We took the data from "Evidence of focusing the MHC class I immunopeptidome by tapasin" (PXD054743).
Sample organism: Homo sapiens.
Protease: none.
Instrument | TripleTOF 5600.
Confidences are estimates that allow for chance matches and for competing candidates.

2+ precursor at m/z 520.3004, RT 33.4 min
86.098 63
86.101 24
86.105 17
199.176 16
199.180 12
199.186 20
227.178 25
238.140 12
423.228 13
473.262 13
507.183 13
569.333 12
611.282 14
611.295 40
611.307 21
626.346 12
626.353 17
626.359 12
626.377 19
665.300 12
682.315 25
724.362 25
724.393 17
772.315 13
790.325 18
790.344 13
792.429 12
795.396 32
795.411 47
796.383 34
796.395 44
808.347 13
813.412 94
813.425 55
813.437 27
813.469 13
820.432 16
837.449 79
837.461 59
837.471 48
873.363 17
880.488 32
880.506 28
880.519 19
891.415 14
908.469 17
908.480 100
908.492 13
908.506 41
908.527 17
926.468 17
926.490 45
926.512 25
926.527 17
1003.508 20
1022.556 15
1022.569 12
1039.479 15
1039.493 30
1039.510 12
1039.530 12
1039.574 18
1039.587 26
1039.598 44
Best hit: ILARDGPNAL
ID confidence: almost certain, 99%
Mass error: +3.9 ppm
Share of listed intensity explained: 29%
Cleavages seen: 6 of 9
Explained peaks: y8 813.425 | y9 926.512 | b2 227.178 | b5 569.333 | b6 626.359 | b8 837.461 | b9 908.492 | y7-H2O 724.362 | y8-H2O 795.411 | y8-NH3 796.395 | b8-NH3 820.432 | a2 199.180 | a9 880.506 | precursor 1039.598 | imm. L/I 86.098